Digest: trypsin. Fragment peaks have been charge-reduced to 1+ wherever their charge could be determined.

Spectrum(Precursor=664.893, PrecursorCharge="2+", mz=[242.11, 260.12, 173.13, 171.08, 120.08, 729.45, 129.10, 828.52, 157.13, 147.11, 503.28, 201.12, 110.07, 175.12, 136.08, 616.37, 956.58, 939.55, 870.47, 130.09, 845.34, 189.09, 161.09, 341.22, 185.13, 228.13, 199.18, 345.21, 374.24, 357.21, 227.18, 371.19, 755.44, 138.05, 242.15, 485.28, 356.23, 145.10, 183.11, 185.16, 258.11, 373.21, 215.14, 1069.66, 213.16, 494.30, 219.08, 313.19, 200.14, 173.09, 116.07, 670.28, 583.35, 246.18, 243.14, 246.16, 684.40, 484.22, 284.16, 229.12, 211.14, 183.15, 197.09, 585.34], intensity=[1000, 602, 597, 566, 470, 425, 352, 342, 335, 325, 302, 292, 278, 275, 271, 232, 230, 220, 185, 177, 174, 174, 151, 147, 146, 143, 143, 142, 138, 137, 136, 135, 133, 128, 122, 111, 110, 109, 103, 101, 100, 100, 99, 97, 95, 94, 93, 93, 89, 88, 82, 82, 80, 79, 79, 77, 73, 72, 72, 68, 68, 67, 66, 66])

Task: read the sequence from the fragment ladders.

The uncharged mass of the precursor at m/z 664.893 (2+) is 1327.771 Da.

Take water plus a proton (19.018) as the start and read the y series from the C-terminus:
y1 147.11: +128.09 = K
y2 246.18: +99.07 = V
y3 374.24: +128.06 = Q
y4 503.28: +129.04 = E
y5 616.37: +113.09 = L/I
y6 729.45: +113.08 = L/I
y7 828.52: +99.07 = V
y8 956.58: +128.06 = Q
y9 1069.66: +113.08 = L/I
Gap between the last y ion and the whole peptide (MH+): 259.12 = a gap consistent with C(+57.02) + V, or K + M, or M + Q

With a proton (1.007) as the starting point, the b ladder from the N-terminus reads:
b2 189.09: +188.08 = a gap consistent with S + T
b3 260.12: +71.03 = A
b4 373.21: +113.09 = L/I

Combined: (188.08 Da)ALQVLLEQVK. These steps give only the mass of each gap. Any L could be I.

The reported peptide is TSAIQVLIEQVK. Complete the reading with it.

- TS: calculated 188.080, observed 188.08
The peptide's calculated mass is 1327.771 Da.

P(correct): 0.99
What each peak is: y1 (147.11), y2 (246.18), y3 (374.24), y4 (503.28), y5 (616.37), y6 (729.45), y7 (828.52), y8 (956.58), y9 (1069.66), b2 (189.09), b3 (260.12), b4 (373.21), y1-H2O (129.10), y1-NH3 (130.09), y3-H2O (356.23), y3-NH3 (357.21), y4-H2O (485.28), y8-NH3 (939.55), b2-H2O (171.08), b3-H2O (242.11), a2 (161.09), a4 (345.21), internal AI-CO (157.13), internal AI (185.13), internal VL-CO (185.16), internal LI-CO (199.18), internal QV-CO (200.14), internal VL (213.16), internal IE-CO (215.14), internal LI (227.18), internal QV (228.13), internal IQ (242.15), internal IE (243.14), internal EQ (258.11), internal AIQ (313.19), internal IQV (341.22), internal IEQ (371.19)